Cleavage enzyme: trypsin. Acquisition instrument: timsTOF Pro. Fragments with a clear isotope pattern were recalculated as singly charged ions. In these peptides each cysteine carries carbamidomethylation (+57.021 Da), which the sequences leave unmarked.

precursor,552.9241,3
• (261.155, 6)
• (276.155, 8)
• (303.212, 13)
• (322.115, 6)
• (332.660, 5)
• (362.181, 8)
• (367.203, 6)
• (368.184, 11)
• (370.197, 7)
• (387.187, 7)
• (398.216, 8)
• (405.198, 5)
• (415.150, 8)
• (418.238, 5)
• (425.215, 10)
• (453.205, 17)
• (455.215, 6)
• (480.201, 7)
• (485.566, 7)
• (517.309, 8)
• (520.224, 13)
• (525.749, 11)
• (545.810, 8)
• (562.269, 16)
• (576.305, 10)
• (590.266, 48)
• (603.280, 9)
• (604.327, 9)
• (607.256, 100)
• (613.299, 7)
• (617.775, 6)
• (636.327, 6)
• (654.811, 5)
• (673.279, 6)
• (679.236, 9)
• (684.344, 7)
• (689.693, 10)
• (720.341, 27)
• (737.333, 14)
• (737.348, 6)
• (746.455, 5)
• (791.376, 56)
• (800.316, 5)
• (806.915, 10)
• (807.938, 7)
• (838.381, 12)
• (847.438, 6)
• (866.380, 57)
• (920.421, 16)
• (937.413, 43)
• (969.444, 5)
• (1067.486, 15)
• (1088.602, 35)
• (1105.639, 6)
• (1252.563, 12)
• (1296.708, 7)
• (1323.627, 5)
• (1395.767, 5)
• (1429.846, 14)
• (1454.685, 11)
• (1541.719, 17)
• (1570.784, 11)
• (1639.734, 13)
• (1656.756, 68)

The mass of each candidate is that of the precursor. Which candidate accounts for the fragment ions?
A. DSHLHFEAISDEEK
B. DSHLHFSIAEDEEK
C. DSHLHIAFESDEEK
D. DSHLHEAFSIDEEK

Answer: A
How many b and y ions match? 17 for A, 11 for B, 11 for C and 11 for D.

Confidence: confident, 99%
Annotated peaks:
mz,ion
276.155,y2
322.115,b3-H2O
387.187,y3-H2O
398.216,int. LHF
405.198,y3
425.215,a4
453.205,b4
485.566,y12+++
520.224,y4
525.749,b9++
562.269,a5
590.266,b5
607.256,y5
617.775,b11-H2O++
720.341,y6
737.333,b6
791.376,y7
838.381,a7
866.380,b7
920.421,y8
937.413,b8
1067.486,y9
1252.563,b11
1454.685,y12
1541.719,y13
1656.756,precursor